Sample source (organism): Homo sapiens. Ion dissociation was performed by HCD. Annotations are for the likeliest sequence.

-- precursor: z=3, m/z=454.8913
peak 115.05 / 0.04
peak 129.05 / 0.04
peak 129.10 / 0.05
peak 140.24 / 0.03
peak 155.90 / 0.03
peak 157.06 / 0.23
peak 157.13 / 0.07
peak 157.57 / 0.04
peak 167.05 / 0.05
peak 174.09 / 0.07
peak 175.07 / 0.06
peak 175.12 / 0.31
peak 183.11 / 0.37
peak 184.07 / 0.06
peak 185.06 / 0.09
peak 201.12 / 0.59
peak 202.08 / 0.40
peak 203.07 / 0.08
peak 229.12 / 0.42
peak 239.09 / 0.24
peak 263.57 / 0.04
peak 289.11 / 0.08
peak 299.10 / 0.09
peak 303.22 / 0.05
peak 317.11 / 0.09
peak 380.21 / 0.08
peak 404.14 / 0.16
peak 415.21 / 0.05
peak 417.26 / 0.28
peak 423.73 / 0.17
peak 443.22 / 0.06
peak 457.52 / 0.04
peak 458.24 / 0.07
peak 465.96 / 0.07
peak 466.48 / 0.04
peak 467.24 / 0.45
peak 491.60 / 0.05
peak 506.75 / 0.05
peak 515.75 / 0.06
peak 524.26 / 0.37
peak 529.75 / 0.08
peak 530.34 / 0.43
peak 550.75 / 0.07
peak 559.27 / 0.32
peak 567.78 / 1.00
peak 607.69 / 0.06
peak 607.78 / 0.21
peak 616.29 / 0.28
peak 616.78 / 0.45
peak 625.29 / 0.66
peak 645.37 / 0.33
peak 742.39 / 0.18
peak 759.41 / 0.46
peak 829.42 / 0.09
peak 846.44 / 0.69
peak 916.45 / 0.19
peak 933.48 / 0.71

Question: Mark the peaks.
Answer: y1 at 175.12 | y2 at 303.22 | y3 at 417.26 | y4 at 530.34 | y5 at 645.37 | y6 at 759.41 | y6²⁺ at 380.21 | y7 at 846.44 | y7²⁺ at 423.73 | y8 at 933.48 | y8²⁺ at 467.24 | y9²⁺ at 524.26 | y10²⁺ at 567.78 | y11²⁺ at 625.29 | b2 at 229.12 | y6-NH3 at 742.39 | y7-NH3 at 829.42 | y7-NH3²⁺ at 415.21 | y8-NH3 at 916.45 | y8-H2O²⁺ at 458.24 | y9-NH3²⁺ at 515.75 | y10-NH3²⁺ at 559.27 | y11-H2O²⁺ at 616.29 | y11-NH3²⁺ at 616.78 | a2 at 201.12 | int. SS-H2O at 157.06 | int. SN-CO at 174.09 | int. SS at 175.07 | int. SN-H2O at 184.07 | int. DS-H2O at 185.06 | int. SN at 202.08 | int. DS at 203.07 | int. SNS at 289.11 | int. DSN-H2O at 299.10 | int. DSN at 317.11 | int. DSNS at 404.14

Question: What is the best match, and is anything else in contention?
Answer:
  LDSNSSNDINKR	99%

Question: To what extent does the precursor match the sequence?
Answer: Referenced to the computed m/z of 454.8918, the error is -1.1 ppm.

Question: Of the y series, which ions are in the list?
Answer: y1, y2, y3, y4, y5, y6, y7, y8, y9, y10 and y11.

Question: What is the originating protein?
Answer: SPARC-related modular calcium-binding protein 1 (SMOC1, Q9H4F8), residues 371 to 382.